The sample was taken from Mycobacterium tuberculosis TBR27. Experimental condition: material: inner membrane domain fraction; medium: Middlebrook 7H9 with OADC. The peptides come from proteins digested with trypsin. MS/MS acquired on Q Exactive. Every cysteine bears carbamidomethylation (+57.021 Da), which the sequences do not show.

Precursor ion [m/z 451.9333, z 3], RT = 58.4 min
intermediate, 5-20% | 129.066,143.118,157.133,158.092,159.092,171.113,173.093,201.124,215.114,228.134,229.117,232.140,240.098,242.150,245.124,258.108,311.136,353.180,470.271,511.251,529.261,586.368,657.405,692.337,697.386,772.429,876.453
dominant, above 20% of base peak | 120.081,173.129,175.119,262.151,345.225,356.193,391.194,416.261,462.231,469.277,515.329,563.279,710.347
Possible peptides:
1. VQQIIDAAVALGR, 99%
Elemental formula: C59H104N18O18; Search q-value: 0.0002; Order not shown by the fragments: V1-Q2
Ions assigned: 175.12: y1 | 232.14: y2 | 345.23: y3 | 416.26: y4 | 515.33: y5 | 586.37: y6 | 657.41: y7 | 772.43: y8 | 228.13: b2 | 356.19: b3 | 469.28: b4 | 697.39: b6 | 158.09: y1-NH3 | 215.11: y2-NH3 | 143.12: int. AV-CO | 171.11: int. AV | 229.12: int. ID | 242.15: int. QI | 258.11: int. DAA
Likely interfering peptide: SLEQALFTAESR, charge 3, m/z 451.23; its peaks: 201.12: b2 | 262.15: y2 | 391.19: y3 | 462.23: y4 | 529.26: b5 | 563.28: y5 | 710.35: y6